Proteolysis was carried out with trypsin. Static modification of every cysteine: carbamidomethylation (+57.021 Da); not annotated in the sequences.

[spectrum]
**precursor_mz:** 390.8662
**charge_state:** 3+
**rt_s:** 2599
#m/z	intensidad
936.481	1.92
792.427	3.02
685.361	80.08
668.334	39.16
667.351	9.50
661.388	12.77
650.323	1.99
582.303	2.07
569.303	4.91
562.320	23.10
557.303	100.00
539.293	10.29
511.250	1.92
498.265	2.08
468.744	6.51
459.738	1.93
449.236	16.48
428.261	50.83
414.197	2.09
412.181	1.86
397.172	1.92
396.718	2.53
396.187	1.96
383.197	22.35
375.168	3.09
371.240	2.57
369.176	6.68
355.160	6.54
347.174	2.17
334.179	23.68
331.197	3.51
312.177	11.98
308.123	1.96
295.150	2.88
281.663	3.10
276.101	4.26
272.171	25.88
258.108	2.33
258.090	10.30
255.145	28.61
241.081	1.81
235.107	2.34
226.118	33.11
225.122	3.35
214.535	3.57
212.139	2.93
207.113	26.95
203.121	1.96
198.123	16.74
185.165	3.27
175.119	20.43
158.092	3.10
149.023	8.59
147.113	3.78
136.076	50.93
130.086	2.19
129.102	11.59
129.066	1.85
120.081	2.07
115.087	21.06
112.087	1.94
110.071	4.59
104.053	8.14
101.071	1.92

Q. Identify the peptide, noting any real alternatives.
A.
* AYGSMVIHHR (confident)

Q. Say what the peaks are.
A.
175.119,y1
312.177,y2
449.236,y3
225.122,y3^2
562.320,y4
281.663,y4^2
661.388,y5
331.197,y5^2
792.427,y6
396.718,y6^2
936.481,y8
468.744,y8^2
235.107,b2
158.092,y1-NH3
295.150,y2-NH3
459.738,y8-H2O^2
207.113,a2
258.090,internal GSM-H2O
276.101,internal GSM
308.123,internal YGS
375.168,internal GSMV
104.053,immonium M
110.071,immonium H
112.087,immonium R-NH3
136.076,immonium Y